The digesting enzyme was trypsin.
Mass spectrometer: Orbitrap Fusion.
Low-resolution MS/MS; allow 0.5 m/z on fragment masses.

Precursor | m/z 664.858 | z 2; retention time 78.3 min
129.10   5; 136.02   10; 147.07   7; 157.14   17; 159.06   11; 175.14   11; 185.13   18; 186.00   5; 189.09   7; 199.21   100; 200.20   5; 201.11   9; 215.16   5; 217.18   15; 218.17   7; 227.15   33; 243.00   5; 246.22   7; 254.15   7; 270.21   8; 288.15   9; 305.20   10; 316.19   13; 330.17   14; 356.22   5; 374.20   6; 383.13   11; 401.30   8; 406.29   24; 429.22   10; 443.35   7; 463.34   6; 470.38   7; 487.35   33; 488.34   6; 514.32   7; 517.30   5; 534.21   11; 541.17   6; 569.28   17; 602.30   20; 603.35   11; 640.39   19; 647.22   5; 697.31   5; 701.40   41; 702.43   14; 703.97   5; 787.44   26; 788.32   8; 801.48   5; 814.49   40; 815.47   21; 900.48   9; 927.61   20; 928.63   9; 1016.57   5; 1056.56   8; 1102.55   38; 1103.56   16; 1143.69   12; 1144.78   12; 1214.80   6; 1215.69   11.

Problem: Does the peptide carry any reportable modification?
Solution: The answer is no.

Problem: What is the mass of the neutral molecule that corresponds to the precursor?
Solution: Neutral mass: 1327.701 Da; formula: (m/z − 1.00728) × 2.

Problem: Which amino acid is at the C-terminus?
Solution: The residue is lysine (K).

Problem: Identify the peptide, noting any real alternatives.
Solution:
1. IISDIFAYTSAK	0.99

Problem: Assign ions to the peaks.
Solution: y1-18 129.10, immonium Y 136.02, y1 147.07, a2 199.21, y2-17 201.11, y2 218.17, b2 227.15, y3-17 288.15, y3 305.20, a4 401.30, y4 406.29, b4 429.22, a5 514.32, y5 569.28, y6 640.39, y7 787.44, y7 isotope 788.32, y8 900.48, y10 1102.55, y10 isotope 1103.56, y11 1215.69

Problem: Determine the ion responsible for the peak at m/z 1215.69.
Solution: Peak m/z 1215.69 -> y11: the last 11 residues (ISDIFAYTSAK), charge 1+.

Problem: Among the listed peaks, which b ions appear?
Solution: b2 and b4.

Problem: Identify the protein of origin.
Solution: Probable methylmalonyl-CoA mutase large subunit (MSMEG_3159, A0QX36), residues 237 to 248.